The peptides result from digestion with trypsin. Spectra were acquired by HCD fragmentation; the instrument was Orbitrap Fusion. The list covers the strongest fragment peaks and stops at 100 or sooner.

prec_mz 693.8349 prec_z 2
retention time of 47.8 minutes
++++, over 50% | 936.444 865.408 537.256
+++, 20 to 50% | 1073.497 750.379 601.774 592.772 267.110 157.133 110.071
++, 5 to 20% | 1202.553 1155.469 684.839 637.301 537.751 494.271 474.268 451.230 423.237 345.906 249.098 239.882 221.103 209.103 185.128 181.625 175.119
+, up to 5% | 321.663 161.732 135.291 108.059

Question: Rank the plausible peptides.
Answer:
1. AIEHADFEGIER 99%

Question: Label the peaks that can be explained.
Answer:
- 110.071: imm H
- 157.133: a2
- 175.119: y1
- 185.128: b2
- 209.103: internal HA
- 249.098: internal EH-H2O
- 267.110: internal EH
- 423.237: a4
- 451.230: b4
- 474.268: y4
- 537.256: y9^2
- 592.772: y10-H2O^2
- 601.774: y10^2
- 637.301: b6
- 684.839: precursor-H2O^2
- 750.379: y6
- 865.408: y7
- 936.444: y8
- 1073.497: y9
- 1202.553: y10